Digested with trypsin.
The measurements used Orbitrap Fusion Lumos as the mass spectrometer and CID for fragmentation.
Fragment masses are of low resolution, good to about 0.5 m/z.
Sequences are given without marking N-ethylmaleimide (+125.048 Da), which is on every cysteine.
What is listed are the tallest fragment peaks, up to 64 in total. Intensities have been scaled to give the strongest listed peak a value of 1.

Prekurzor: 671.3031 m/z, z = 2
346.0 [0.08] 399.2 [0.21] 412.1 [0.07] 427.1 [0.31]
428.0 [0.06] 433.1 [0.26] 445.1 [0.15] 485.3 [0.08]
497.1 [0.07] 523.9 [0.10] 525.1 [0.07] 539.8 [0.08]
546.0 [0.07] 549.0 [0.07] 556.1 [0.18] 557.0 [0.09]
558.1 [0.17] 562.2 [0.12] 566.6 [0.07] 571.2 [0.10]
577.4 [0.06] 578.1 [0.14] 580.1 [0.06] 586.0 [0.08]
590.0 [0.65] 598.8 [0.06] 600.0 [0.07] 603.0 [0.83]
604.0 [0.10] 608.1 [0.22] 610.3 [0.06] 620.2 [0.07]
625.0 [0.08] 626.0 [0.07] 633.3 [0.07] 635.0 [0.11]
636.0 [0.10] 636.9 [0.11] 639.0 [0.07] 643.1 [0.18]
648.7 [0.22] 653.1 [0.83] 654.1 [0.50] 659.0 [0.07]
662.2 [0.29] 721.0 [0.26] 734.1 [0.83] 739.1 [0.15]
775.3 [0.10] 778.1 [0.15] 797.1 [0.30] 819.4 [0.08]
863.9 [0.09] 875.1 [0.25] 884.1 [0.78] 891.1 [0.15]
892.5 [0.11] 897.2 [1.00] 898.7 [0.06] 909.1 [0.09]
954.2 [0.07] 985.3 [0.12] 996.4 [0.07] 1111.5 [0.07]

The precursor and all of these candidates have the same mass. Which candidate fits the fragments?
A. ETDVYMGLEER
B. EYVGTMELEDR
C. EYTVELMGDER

Best fit: A
Matches among the b and y ions: 13 for A, 1 for B and 1 for C.

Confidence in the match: 99%
Marked peaks:
346.0,b3
427.1,b4-H2O
428.0,b4-H2O 13C
433.1,y3
445.1,b4
546.0,y4
556.1,y9²⁺
580.1,a5
590.0,b5-H2O
603.0,y5
604.0,y5 13C
608.1,b5
662.2,p-H2O²⁺
721.0,b6-H2O
734.1,y6
739.1,b6
778.1,b7-H2O
897.2,y7
909.1,b8
996.4,y8